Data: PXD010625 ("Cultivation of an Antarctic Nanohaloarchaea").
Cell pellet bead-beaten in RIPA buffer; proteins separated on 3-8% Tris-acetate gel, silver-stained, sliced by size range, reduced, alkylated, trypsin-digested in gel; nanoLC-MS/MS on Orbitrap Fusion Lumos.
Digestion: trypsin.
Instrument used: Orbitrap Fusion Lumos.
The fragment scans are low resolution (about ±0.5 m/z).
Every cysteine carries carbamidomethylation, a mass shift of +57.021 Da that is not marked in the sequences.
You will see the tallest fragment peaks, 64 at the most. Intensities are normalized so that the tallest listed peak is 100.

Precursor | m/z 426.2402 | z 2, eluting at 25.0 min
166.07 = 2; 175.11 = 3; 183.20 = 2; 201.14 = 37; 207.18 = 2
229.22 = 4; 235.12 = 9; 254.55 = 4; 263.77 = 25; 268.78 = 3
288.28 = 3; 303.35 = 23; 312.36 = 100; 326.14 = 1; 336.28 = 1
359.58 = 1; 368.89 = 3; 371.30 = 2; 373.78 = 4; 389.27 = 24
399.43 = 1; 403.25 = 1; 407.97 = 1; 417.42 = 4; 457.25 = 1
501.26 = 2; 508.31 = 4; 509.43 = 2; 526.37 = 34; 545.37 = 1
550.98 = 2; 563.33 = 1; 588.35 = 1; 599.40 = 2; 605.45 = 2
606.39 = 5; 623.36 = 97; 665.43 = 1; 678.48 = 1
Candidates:
  DLPHTLR	secure
PTMs: none | Formula: C37H62N12O11 | Calculated mass: 850.4661 Da | Backbone bonds with an ion: 6 of 6 | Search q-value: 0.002 | Neutral mass: 850.466 Da
Peak labels:
175.11  y1
201.14  a2
229.22  b2
263.77  y4(2+)
288.28  y2
303.35  y5-18(2+)
312.36  y5(2+)
368.89  y6(2+)
389.27  y3
417.42  prec-18(2+)
508.31  y4-18
509.43  y4-18 isotope
526.37  y4
605.45  y5-18
606.39  y5-17
623.36  y5